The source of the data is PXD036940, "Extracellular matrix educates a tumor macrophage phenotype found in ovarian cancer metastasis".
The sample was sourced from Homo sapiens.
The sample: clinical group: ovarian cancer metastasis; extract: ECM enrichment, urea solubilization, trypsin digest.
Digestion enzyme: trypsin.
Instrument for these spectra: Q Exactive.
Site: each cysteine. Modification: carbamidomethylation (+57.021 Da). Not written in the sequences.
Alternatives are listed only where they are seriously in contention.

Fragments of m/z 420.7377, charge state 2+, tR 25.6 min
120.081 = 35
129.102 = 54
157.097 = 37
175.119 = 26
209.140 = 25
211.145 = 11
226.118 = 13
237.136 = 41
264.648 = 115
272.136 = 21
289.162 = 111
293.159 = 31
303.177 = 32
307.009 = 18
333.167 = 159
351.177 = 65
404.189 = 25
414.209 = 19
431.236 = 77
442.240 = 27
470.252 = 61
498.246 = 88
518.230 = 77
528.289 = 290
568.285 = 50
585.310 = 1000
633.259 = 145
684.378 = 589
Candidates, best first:
1. GVVGPQGAR, 99%
Formula: C35H61N13O11
Calculated mass: 839.4613 Da
Mass error: -0.6 ppm
Explained intensity: 72%
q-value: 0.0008
From protein: Collagen alpha-2(I) chain (COL1A2, P08123)
Residues: 157-165
Organism: Homo sapiens
Precursor neutral mass: 839.461 Da
Fragment annotation: a2 = 129.102, b2 = 157.097, y1 = 175.119, internal PQ = 226.118, y5++ = 264.648, y6++ = 293.159, y3 = 303.177, y4-NH3 = 414.209, y4 = 431.236, y5 = 528.289, y6-NH3 = 568.285, y6 = 585.310, y7 = 684.378